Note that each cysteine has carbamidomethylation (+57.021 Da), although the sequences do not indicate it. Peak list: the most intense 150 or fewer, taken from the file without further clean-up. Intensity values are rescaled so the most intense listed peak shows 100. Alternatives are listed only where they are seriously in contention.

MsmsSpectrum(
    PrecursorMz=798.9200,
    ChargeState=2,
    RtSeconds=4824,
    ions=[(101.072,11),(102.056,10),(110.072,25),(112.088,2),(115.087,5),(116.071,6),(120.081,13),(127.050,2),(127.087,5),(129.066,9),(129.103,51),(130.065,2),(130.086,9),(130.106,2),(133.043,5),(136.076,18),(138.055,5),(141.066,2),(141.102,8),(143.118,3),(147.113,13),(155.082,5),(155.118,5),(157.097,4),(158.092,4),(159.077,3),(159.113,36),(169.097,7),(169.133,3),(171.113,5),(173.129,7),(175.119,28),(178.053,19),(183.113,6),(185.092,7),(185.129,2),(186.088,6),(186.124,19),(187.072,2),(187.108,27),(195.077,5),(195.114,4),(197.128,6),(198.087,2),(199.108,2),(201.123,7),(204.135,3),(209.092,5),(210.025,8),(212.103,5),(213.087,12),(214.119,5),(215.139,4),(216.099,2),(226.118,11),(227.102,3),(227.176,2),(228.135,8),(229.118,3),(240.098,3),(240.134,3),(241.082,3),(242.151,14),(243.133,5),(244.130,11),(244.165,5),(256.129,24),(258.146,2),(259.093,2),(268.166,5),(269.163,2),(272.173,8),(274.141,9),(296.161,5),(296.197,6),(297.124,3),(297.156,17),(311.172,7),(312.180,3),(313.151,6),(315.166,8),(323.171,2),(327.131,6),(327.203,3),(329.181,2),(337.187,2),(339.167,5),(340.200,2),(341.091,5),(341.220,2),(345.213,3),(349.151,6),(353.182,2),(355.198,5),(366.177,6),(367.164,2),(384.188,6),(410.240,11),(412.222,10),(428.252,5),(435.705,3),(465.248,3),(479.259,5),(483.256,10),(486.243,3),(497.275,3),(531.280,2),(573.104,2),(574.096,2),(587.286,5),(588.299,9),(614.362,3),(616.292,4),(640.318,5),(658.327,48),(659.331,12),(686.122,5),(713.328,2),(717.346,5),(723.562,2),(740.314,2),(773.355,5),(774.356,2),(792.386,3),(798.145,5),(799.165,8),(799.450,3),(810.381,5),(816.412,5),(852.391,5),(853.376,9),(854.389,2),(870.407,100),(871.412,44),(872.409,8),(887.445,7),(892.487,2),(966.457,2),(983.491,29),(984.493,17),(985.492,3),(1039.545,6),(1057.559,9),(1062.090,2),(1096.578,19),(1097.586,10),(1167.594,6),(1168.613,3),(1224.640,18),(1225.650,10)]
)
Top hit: SVSVGALLPDATSSHR (99%)
Mods: none | Formula: C67H113N21O24 | Precursor error: -0.8 ppm | Matched intensity: 58% | Bond coverage: 12 of 15 | Protein match: Host cell factor 1 (HCFC1, P51610) | Protein positions: 1370-1385 | Species: Homo sapiens | Order not fixed by the main ion series: S1-V2, G5-A6
Annotated peaks:
175.119,y1
312.180,y2
486.243,y4
587.286,y5
658.327,y6
773.355,y7
870.407,y8
435.705,y8 2+
983.491,y9
1096.578,y10
1224.640,y12
187.108,b2
274.141,b3
158.092,y1-NH3
640.318,y6-H2O
852.391,y8-H2O
853.376,y8-NH3
966.457,y9-NH3
169.097,b2-H2O
256.129,b3-H2O
355.198,b4-H2O
412.222,b5-H2O
483.256,b6-H2O
159.113,a2
101.072,internal-GA-CO
129.066,internal-GA
129.103,internal-VG-CO
157.097,internal-VG
159.077,internal-DA-CO
185.092,internal-PD-CO
185.129,internal-AL
187.072,internal-DA
213.087,internal-PD
226.118,internal-SVG-H2O
227.176,internal-LL
228.135,internal-VGA
242.151,internal-GAL
244.130,internal-SVG
315.166,internal-SVGA
341.220,internal-VGAL
110.072,immonium H
112.088,immonium R-NH3
130.106,internal-VG-CO M+1
659.331,y6 M+1
774.356,y7 M+1
871.412,y8 M+1
872.409,y8 M+2
984.493,y9 M+1
985.492,y9 M+2
1097.586,y10 M+1
1225.650,y12 M+1

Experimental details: Organism(s): Homo sapiens. Experimental condition: material: peripheral blood mononuclear cells; treatment: untreated control; extract: nuclear proteins; method: Q Exactive LC-MS/MS. The fragments were produced by HCD.